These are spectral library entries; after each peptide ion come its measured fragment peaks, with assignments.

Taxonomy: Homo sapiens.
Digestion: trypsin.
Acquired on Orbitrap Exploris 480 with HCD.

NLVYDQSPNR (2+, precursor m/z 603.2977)
	110.071|0.10
	120.080|0.12
	129.102|0.32
	130.085|0.07
	136.075|0.26 <Y immonium>
	147.112|0.15
	155.117|0.04
	175.118|0.05 <y1>
	183.111|0.07
	189.087|0.05
	199.106|0.12
	200.138|0.61 <a2>
	217.080|0.07
	221.103|0.12
	227.101|0.16
	228.133|0.45 <b2>
	239.113|0.06
	246.179|0.07
	249.097|0.33
	267.107|0.31
	272.172|0.05
	292.164|0.06
	299.137|0.11
	327.133|0.05
	327.201|0.27 <b3>
	386.213|0.07 <y3>
	393.248|0.07
	409.126|0.08
	427.136|0.10
	458.264|0.13
	473.247|0.10 <y4>
	490.777|1.00
	497.316|0.11
	537.182|0.07
	539.250|0.26
	546.294|0.11
	553.277|0.11
	555.300|0.05
	586.247|0.08
	594.765|0.54
	601.304|0.21 <y5>
	636.258|0.05
	652.348|0.07
	654.269|0.05
	705.397|0.08
	716.328|0.24 <y6>
	764.332|0.06
	765.339|0.08
	780.402|0.34
	796.285|0.06
	814.286|0.06
	877.413|0.06
	878.425|0.13
	879.392|0.98 <y7>
	915.523|0.42
	917.426|0.07 <b8>
	940.432|0.69
	943.340|0.05
	961.362|0.09
	978.459|0.58 <y8>
	980.547|0.41
	988.450|0.10
	1060.439|0.04
	1101.522|0.06
Assignment confidence: 99%

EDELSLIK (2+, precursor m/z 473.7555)
	110.071|0.08
	129.102|0.86 <y1-H2O>
	130.050|0.05
	130.085|0.23 <y1-NH3>
	147.112|0.58 <y1>
	155.081|0.04
	175.118|0.06
	181.059|0.18
	187.143|0.17
	197.127|0.10
	199.070|0.25
	201.122|0.12 <int(LS)>
	209.055|0.05
	215.138|0.14 <int(EL-CO)>
	217.081|0.11 <a2>
	217.135|0.09
	227.065|0.36 <b2-H2O>
	235.118|0.07
	242.186|0.07 <y2-H2O>
	243.133|0.07 <int(EL)>
	245.076|0.13 <b2>
	245.127|0.06
	260.195|0.40 <y2>
	296.196|0.06 <int(LSL-H2O)>
	312.155|0.05
	314.205|0.06 <int(LSL)>
	328.112|0.08
	338.096|0.06
	356.107|0.23 <b3-H2O>
	373.278|0.19 <y3>
	374.170|0.04
	394.242|0.15
	405.175|0.06
	407.226|0.05
	417.229|0.05
	419.248|0.19
	423.186|0.11
	424.241|0.04
	425.235|0.07
	441.197|0.05
	459.283|0.09
	459.619|0.05
	460.310|1.00 <y4>
	467.774|0.48
	469.191|0.10 <b4-H2O>
	503.260|0.05
	512.318|0.04
	520.202|0.08
	523.289|0.09
	538.212|0.17
	545.795|0.05
	556.227|0.09 <b5-H2O>
	571.392|0.16
	573.394|0.48 <y5>
	588.840|0.11
	652.879|0.13
	684.426|0.21 <y6-H2O>
	700.433|0.23
	702.437|0.36 <y6>
	718.334|0.06
	787.479|0.16
	809.435|0.05
	817.459|0.15 <y7>
	934.540|0.17
Assignment confidence: 99%

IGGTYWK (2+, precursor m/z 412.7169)
	110.071|0.03
	120.080|0.07
	130.086|0.02 <y1-NH3>
	134.321|0.01
	136.076|0.05 <Y immonium>
	143.118|0.06 <a2>
	147.112|0.03 <y1>
	155.118|0.02
	155.845|0.02
	159.091|0.03 <W immonium>
	161.973|0.01
	171.113|0.04 <b2>
	172.060|0.02
	175.118|0.12
	181.060|0.16
	185.055|0.03
	199.070|0.07
	199.181|0.06
	200.054|0.02
	207.112|0.03
	217.081|0.56
	221.129|0.02
	227.674|0.02
	235.108|0.03
	245.076|0.26
	251.100|0.01
	254.151|0.02
	278.122|0.02
	302.097|0.19
	305.160|0.02
	322.185|0.08
	333.192|0.07 <y2>
	351.165|0.04
	359.678|0.02
	361.146|0.02
	369.190|0.03
	374.183|0.02
	379.160|0.02
	387.186|0.02
	392.192|0.03
	394.683|0.04
	403.202|0.02
	409.218|0.48
	463.247|0.02
	484.228|0.09
	497.251|0.02
	522.301|0.11
	537.244|0.03
	540.254|0.03
	562.296|0.02
	576.329|0.05
	579.322|1.00
	597.305|0.02 <y4>
	599.311|0.09
	654.324|0.05 <y5>
	677.381|0.02
	690.365|0.03
	692.332|0.02
	693.334|0.03 <y6-H2O>
	711.342|0.39 <y6>
	718.348|0.04
Assignment confidence: 95%

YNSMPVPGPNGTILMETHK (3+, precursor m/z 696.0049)
	129.102|0.07 <y1-H2O>
	136.075|0.38 <Y immonium>
	147.112|0.04 <y1>
	169.133|0.10 <int(PV-CO)>
	171.112|0.12
	197.128|0.09 <int(PV)>
	199.107|0.09
	233.092|0.06
	233.128|0.05
	261.088|0.05 <b2-NH3>
	261.122|0.04
	278.113|0.23 <b2>
	278.152|0.05
	347.133|0.18 <b3-H2O>
	362.170|0.07
	365.144|0.25 <b3>
	385.218|0.03 <y3>
	389.250|0.04
	403.161|0.07
	417.746|0.06
	418.246|0.07
	432.244|0.04
	463.218|0.05
	488.310|0.06
	488.783|0.09
	514.259|0.04 <y4>
	578.246|0.05
	601.400|0.04
	620.817|0.08 <y11++>
	621.323|0.08 <y11++ isotope>
	624.802|0.04
	633.811|0.04
	636.851|0.06
	645.300|0.07 <y5>
	645.852|0.24
	649.329|0.07 <y12++>
	652.342|0.05
	653.343|0.05
	687.392|0.07
	687.874|0.06
	688.850|0.12 <y13-H2O++>
	689.346|0.12 <y13-NH3++>
	694.361|0.05
	697.855|1.00 <y13++>
	715.444|0.13
	747.377|0.05
	747.900|0.03
	758.383|0.09 <y6>
	795.910|0.09 <y15++>
	814.512|0.12
	848.352|0.05
	871.475|0.06 <y7>
	878.448|0.04
	929.537|0.22
	962.443|0.04
	1029.542|0.06 <y9>
	1030.583|0.32
	1109.501|0.04
	1111.539|0.03
	1193.651|0.22
	1222.587|0.05
	1240.633|0.05 <y11>
	1297.661|0.04 <y12>
	1394.711|0.15 <y13>
Assignment confidence: 99%